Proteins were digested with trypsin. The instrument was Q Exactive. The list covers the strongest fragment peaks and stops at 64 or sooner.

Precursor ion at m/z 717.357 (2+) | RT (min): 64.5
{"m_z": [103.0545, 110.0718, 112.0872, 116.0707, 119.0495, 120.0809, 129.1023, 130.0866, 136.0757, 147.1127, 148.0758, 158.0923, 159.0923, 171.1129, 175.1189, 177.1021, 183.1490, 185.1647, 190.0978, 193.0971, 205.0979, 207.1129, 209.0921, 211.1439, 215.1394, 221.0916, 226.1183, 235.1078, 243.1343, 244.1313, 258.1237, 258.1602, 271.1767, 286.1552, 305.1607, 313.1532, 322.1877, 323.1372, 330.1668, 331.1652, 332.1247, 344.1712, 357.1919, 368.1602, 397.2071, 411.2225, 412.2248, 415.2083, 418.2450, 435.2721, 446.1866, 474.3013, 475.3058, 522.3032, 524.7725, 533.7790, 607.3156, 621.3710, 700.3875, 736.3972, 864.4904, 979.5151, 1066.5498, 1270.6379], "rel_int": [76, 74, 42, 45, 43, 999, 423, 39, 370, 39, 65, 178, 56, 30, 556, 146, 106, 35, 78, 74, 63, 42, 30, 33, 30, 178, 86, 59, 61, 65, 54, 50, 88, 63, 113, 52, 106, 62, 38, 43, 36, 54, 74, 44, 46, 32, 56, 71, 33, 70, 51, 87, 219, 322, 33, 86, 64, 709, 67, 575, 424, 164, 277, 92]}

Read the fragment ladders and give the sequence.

The neutral mass of the precursor (m/z 717.357, 2+) is 1432.699 Da.

Reading from the C-terminal end, the y series starts at water plus a proton (19.018):
y1 175.1189: +156.1011 = R
y2 322.1877: +147.0688 = F
y3 435.2721: +113.0844 = L/I
y4 522.3032: +87.0311 = S
y5 621.3710: +99.0678 = V
y6 736.3972: +115.0262 = D
y7 864.4904: +128.0932 = K
y8 979.5151: +115.0247 = D
y9 1066.5498: +87.0347 = S
y11 1270.6379: +204.0881 = a gap that may be F + G (this step gives no order)
How far from the last y ion to MH+? 163.07 = Y

b ions in order from the N-terminus, measured from a proton (1.007):
b2 221.0916: +220.0843 = a gap that may be G + Y (this step gives no order)
b3 368.1602: +147.0686 = F

b 221.0916 plus y 1270.6379 differs from the neutral mass plus two protons by 57.02 = G

The assignment is YGFSDKDVSIFR, and calculation gives its mass as 1432.699 Da. These steps cannot tell L from I.

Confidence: 0.99
Interpreted peaks:
112.0872	imm. R-NH3
120.0809	imm. F
136.0757	imm. Y
158.0923	y1-NH3
175.1189	y1
177.1021	internal GF-CO
193.0971	a2
205.0979	internal GF
207.1129	internal FS-CO
221.0916	b2
235.1078	internal FS
305.1607	y2-NH3
322.1877	y2
368.1602	b3
418.2450	y3-NH3
435.2721	y3
446.1866	internal SDKD
522.3032	y4
524.7725	y9-H2O(2+)
533.7790	y9(2+)
607.3156	y10(2+)
621.3710	y5
736.3972	y6
864.4904	y7
979.5151	y8
1066.5498	y9
1270.6379	y11